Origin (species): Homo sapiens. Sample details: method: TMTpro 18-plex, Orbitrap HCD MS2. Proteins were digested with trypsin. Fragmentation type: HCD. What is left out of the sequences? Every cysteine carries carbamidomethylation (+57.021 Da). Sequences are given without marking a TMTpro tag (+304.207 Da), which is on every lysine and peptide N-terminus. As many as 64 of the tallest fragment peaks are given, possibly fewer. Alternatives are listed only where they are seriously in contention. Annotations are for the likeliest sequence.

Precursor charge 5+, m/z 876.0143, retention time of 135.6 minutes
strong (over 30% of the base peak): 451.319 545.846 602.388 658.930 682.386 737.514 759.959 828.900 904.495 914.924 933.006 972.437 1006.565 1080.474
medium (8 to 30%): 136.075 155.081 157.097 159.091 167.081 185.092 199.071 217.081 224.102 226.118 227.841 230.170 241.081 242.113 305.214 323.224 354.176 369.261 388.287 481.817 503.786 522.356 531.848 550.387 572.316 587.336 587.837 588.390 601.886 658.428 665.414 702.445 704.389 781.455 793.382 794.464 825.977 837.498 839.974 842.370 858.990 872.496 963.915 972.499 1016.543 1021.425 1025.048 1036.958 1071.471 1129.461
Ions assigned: 155.081 = int(GP); 157.097 = int(PS-CO); 167.081 = int(PS-H2O); 185.092 = int(PS); 199.071 = int(SE-H2O); 217.081 = int(SE); 224.102 = int(GPS-H2O); 226.118 = int(PQ); 242.113 = int(GPS); 305.214 = cleaved tag; 354.176 = int(PQQ); 369.261 = b1++; 451.319 = y1; 481.817 = b3++; 503.786 = y6++; 522.356 = y2; 545.846 = b4++; 572.316 = y7++; 602.388 = b5++; 658.930 = b6++; 682.386 = y3; 702.445 = b7++; 737.514 = b1; 759.959 = b8++; 781.455 = y4; 793.382 = y11-H3PO4++; 828.900 = y12-H3PO4++; 839.974 = b9++; 842.370 = y11++; 904.495 = b10++; 914.924 = y14-H3PO4++; 933.006 = b11++; 963.915 = y14++; 1006.565 = y6; 1016.543 = b13-NH3++; 1025.048 = b13++
Top candidate: KPQQLISDCEGPSASENGDAS(+79.97)EEDHPQVCAK
Match probability: 0.99
Close rivals: nothing close
Molecular formula: C160[13C]21H291N44[15N]6O68PS2; Theoretical neutral mass: 4375.0555 Da; Mass error: -4.7 ppm; Explained intensity: 74%; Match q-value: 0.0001; Protein match: Sal-like protein 2 (SALL2, Q9Y467); Protein's organism: Homo sapiens